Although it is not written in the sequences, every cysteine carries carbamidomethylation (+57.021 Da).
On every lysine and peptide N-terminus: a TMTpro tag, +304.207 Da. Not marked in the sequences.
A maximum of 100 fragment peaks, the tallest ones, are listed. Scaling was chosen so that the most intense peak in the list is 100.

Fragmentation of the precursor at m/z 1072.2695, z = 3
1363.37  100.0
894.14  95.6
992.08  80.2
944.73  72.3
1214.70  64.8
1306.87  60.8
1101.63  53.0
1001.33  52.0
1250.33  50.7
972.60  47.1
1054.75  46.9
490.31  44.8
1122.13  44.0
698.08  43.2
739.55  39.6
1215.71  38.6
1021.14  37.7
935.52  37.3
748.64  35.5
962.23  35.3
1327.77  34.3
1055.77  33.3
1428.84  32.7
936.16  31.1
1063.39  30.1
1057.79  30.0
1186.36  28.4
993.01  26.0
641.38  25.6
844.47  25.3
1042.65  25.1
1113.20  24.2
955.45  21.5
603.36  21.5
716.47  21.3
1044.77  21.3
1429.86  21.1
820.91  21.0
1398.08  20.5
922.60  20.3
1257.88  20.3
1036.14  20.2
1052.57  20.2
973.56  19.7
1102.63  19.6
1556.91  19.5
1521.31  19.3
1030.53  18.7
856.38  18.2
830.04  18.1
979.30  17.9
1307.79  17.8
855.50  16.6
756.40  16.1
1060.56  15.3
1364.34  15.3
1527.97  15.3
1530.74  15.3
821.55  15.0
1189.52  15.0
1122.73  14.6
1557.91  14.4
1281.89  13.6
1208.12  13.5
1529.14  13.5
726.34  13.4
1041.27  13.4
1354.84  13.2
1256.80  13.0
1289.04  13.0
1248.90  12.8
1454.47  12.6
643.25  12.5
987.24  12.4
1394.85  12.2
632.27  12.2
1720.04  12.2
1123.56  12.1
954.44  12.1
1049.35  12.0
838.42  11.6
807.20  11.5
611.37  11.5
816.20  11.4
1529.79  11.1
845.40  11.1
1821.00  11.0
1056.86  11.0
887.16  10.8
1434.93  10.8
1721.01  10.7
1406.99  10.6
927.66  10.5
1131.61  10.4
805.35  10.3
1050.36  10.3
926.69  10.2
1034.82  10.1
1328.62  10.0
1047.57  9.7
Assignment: DKENSVLTYQTILEQQILSIDR (confidence 0.99)
Calculated mass: 3213.7742 Da | Precursor mass error: +3.9 ppm
Peak identities: b(18)++ 1363.37; b(10)++ 894.14; b(12)-H2O++ 992.08; b(11)++ 944.73; y(10) 1214.70; b(17)++ 1306.87; y(9) 1101.63; b(12)++ 1001.33; b(16)++ 1250.33; y(8) 972.60; y(4) 490.31; b(14)++ 1122.13; b(7)++ 698.08; y(10) 13C 1215.71; b(11)-H2O++ 935.52; b(8)++ 748.64; y(11) 1327.77; y(12) 1428.84; b(13)++ 1057.79; b(15)++ 1186.36; b(6)++ 641.38; y(7) 844.47; b(14)-H2O++ 1113.20; y(5) 603.36; y(6) 716.47; y(12) 13C 1429.86; y(8) 13C 973.56; y(9) 13C 1102.63; y(13) 1556.91; b(9)++ 830.04; y(18)++ 1060.56; y(13) 13C 1557.91; b(6) 1281.89; b(20)-H2O++ 1454.47; b(7) 1394.85; y(14) 1720.04; y(7) 13C 845.40; y(15) 1821.00; y(14) 13C 1721.01; b(19)++ 1406.99; y(11) 13C 1328.62

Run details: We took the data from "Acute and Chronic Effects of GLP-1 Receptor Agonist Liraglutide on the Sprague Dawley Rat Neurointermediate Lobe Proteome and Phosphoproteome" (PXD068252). The sample analysed here came from Rattus norvegicus. Trypsin digestion, TMTpro 16-plex labelling, high pH reversed-phase fractionation (20 fractions), optional TiO2/FeNTA phosphopeptide enrichment, nano-LC-MS/MS on Orbitrap Fusion Lumos. The sample: material: neurointermediate lobe of pituitary; strain: Sprague Dawley; fraction: 10. Protein cleavage by trypsin. Fragmentation was carried out by CID, with Orbitrap Fusion Lumos as the instrument. MS2 resolution: low (0.5 m/z tolerance).